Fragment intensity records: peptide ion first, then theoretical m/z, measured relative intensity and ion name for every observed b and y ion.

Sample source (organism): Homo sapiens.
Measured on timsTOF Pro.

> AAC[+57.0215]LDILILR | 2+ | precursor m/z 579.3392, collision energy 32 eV
1086.634 -- 4 [y9]
1015.597 -- 19 [y8]
870.475 -- 18 [b8]
855.566 -- 81 [y7]
757.391 -- 9 [b7]
742.482 -- 100 [y6]
644.307 -- 5 [b6]
627.455 -- 64 [y5]
531.223 -- 30 [b5]
514.371 -- 73 [y4]
416.196 -- 17 [b4]
401.287 -- 26 [y3]
303.112 -- 38 [b3]
288.203 -- 20 [y2]

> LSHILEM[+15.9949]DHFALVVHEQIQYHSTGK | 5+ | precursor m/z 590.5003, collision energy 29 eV
1061.537 -- 14 [y9]
1008.504 -- 16 [b17^2]
933.479 -- 14 [y8]
820.395 -- 26 [y7]
819.934 -- 54 [y14^2]
761.890 -- 83 [b13^2]
712.356 -- 42 [b12^2]
692.336 -- 30 [y6]
664.323 -- 36 [y11^2]
655.814 -- 100 [b11^2]
620.295 -- 7 [b10^2]
595.794 -- 28 [y10^2]
564.350 -- 43 [b5]
546.761 -- 52 [b9^2]
531.272 -- 37 [y9^2]
529.273 -- 39 [y5]
478.231 -- 35 [b8^2]
467.243 -- 31 [y8^2]
451.266 -- 34 [b4]
392.214 -- 13 [y4]
338.182 -- 24 [b3]

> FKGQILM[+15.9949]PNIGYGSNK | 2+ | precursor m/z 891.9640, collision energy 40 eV
1507.757 -- 23 [y14]
1322.677 -- 21 [y12]
1215.655 -- 18 [b11]
1209.593 -- 47 [y11]
1158.634 -- 17 [b10]
1096.509 -- 34 [y10]
1045.550 -- 30 [b9]
949.474 -- 100 [y9]
931.507 -- 26 [b8]
834.454 -- 42 [b7]
738.378 -- 30 [y7]
687.419 -- 31 [b6]
625.294 -- 40 [y6]
574.335 -- 93 [b5]
568.273 -- 64 [y5]
461.251 -- 38 [b4]
405.209 -- 47 [y4]
348.188 -- 50 [y3]
276.171 -- 16 [b2]

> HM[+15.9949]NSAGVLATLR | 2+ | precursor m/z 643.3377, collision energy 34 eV
1148.609 -- 9 [y11]
1001.574 -- 61 [y10]
998.472 -- 20 [b10]
887.531 -- 66 [y9]
826.388 -- 60 [b8]
800.499 -- 100 [y8]
729.462 -- 48 [y7]
713.304 -- 49 [b7]
672.440 -- 25 [y6]
614.235 -- 23 [b6]
573.372 -- 52 [y5]
557.214 -- 45 [b5]
486.177 -- 21 [b4]
460.288 -- 30 [y4]
399.145 -- 21 [b3]
389.251 -- 52 [y3]
285.102 -- 55 [b2]

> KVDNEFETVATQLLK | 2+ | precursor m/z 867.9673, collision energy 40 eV
1507.764 -- 21 [y13]
1475.738 -- 56 [b13]
1392.737 -- 56 [y12]
1234.595 -- 28 [b11]
1149.651 -- 31 [y10]
1133.547 -- 29 [b10]
1062.510 -- 13 [b9]
1002.583 -- 82 [y9]
963.442 -- 62 [b8]
873.540 -- 86 [y8]
862.394 -- 91 [b7]
772.493 -- 65 [y7]
673.424 -- 100 [y6]
602.387 -- 53 [y5]
586.283 -- 56 [b5]
501.340 -- 72 [y4]
343.198 -- 91 [b3]
260.197 -- 67 [y2]

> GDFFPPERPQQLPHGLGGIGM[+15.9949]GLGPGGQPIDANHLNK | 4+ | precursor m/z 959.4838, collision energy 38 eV
1417.718 -- 50 [y14]
1407.693 -- 14 [b28^2]
1360.697 -- 30 [y13]
1343.663 -- 12 [b27^2]
1299.612 -- 14 [b11]
1238.115 -- 52 [b24^2]
1212.116 -- 48 [y25^2]
1209.605 -- 85 [b23^2]
1206.623 -- 84 [y11]
1153.063 -- 76 [b22^2]
1149.601 -- 29 [y10]
1124.552 -- 69 [b21^2]
1066.549 -- 100 [y22^2]
1051.034 -- 69 [b20^2]
1022.524 -- 27 [b19^2]
1021.543 -- 59 [y9]
1010.007 -- 20 [y21^2]
952.986 -- 49 [y19^2]
946.442 -- 73 [b8]
924.490 -- 74 [y8]
908.960 -- 65 [b16^2]
896.444 -- 62 [y18^2]
811.406 -- 29 [y7]
794.416 -- 49 [y16^2]
765.905 -- 79 [y15^2]
709.363 -- 92 [y14^2]
706.852 -- 73 [b12^2]
696.379 -- 52 [y6]
680.852 -- 71 [y13^2]
632.326 -- 80 [y12^2]
625.342 -- 77 [y5]
603.815 -- 73 [y11^2]
575.304 -- 14 [y10^2]
564.245 -- 56 [b5]
511.299 -- 55 [y4]
511.275 -- 83 [y9^2]
467.193 -- 83 [b4]
374.240 -- 80 [y3]
348.693 -- 99 [y6^2]
320.124 -- 84 [b3]
261.156 -- 90 [y2]

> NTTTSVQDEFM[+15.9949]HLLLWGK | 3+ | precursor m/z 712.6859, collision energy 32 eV
1532.757 -- 54 [y12]
1160.629 -- 28 [y9]
1013.560 -- 8 [y8]
1011.504 -- 36 [y17^2]
976.422 -- 34 [b9]
960.980 -- 99 [y16^2]
910.456 -- 32 [y15^2]
866.525 -- 39 [y7]
859.932 -- 66 [y14^2]
816.416 -- 47 [y13^2]
766.882 -- 25 [y12^2]
729.466 -- 32 [y6]
704.296 -- 42 [b12^2]
702.853 -- 100 [y11^2]
645.339 -- 52 [y10^2]
616.382 -- 54 [y5]
604.294 -- 28 [b6]
580.818 -- 8 [y9^2]
507.284 -- 30 [y8^2]
503.298 -- 34 [y4]
433.766 -- 43 [y7^2]
418.193 -- 37 [b4]
390.214 -- 90 [y3]
317.146 -- 36 [b3]
216.098 -- 46 [b2]
204.134 -- 46 [y2]